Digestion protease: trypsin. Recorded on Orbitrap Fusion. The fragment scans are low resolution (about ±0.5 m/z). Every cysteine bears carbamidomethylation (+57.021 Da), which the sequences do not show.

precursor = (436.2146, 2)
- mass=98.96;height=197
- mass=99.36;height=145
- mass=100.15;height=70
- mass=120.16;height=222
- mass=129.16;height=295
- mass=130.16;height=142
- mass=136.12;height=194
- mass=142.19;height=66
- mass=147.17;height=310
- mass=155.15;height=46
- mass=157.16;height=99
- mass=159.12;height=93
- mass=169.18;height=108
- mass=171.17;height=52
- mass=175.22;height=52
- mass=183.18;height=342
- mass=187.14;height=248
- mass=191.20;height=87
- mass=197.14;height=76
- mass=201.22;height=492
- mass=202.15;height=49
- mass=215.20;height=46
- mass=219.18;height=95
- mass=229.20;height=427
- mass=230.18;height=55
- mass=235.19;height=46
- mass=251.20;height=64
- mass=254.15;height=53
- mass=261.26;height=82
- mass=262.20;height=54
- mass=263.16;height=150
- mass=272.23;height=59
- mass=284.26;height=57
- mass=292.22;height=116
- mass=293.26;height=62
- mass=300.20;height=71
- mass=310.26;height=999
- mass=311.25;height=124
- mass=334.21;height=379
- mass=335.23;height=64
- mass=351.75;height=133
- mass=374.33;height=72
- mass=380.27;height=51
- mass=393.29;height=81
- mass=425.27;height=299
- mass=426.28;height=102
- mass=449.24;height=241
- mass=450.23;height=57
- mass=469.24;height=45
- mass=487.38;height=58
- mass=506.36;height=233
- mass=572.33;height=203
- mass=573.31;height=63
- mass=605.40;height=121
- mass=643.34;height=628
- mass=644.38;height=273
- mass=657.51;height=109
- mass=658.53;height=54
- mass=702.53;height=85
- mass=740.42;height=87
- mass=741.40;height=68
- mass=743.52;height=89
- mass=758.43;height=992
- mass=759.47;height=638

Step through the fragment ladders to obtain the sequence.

The precursor has m/z 436.2146 and charge 2+, which gives a neutral mass of 870.415 Da.

y ladder, starting at 19.018 for water plus a proton, read from the C-terminus:
y1 147.17: +128.15 = K/Q
y2 310.26: +163.09 = Y
y3 425.27: +115.01 = D
y4 572.33: +147.06 = F
y5 643.34: +71.01 = A
y6 758.43: +115.09 = D
End of the y ladder to MH+: 112.99 = L/I

b series, N-terminal end first, starting from the mass of a proton (1.007):
b2 229.20: +228.19 = a gap, perhaps D + L/I, or E + V, or M + P, or N + N
b3 300.20: +71.00 = A

Matched to LDAFDYK, 870.412 Da calc. Telling L from I or K from Q takes more than these masses.

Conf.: secure
Assignments: 147.17 -> y1 | 310.26 -> y2 | 425.27 -> y3 | 572.33 -> y4 | 643.34 -> y5 | 758.43 -> y6 | 229.20 -> b2 | 300.20 -> b3 | 129.16 -> y1-H2O | 292.22 -> y2-H2O | 740.42 -> y6-H2O | 201.22 -> a2 | 272.23 -> a3 | 120.16 -> imm. F | 136.12 -> imm. Y | 426.28 -> y3 isotope | 573.31 -> y4 isotope | 644.38 -> y5 isotope